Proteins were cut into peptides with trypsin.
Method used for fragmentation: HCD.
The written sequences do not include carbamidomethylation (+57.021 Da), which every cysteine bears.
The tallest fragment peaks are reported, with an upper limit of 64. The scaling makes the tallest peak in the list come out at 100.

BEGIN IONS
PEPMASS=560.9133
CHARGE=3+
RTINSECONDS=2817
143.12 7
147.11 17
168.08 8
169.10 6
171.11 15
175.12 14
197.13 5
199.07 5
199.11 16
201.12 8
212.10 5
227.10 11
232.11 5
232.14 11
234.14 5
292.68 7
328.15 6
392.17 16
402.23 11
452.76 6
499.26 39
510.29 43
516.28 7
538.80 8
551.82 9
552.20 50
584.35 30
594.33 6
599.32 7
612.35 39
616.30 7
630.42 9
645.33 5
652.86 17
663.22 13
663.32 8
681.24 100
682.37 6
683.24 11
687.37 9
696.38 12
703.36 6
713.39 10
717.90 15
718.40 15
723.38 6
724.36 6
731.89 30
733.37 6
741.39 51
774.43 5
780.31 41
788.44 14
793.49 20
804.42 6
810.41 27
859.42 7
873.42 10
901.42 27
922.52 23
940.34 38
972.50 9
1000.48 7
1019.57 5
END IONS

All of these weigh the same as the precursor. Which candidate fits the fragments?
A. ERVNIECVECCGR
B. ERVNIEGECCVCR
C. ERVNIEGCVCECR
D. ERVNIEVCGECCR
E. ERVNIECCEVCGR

A fits best.

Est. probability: 99%
Annotation: 175.12 is y1, 232.14 is y2, 392.17 is y3, 499.26 is b4, 552.20 is y4, 584.35 is a5, 594.33 is b5-H2O, 612.35 is b5, 681.24 is y5, 723.38 is b6-H2O, 724.36 is b6-NH3, 741.39 is b6, 780.31 is y6, 873.42 is a7, 901.42 is b7, 940.34 is y7, 1000.48 is b8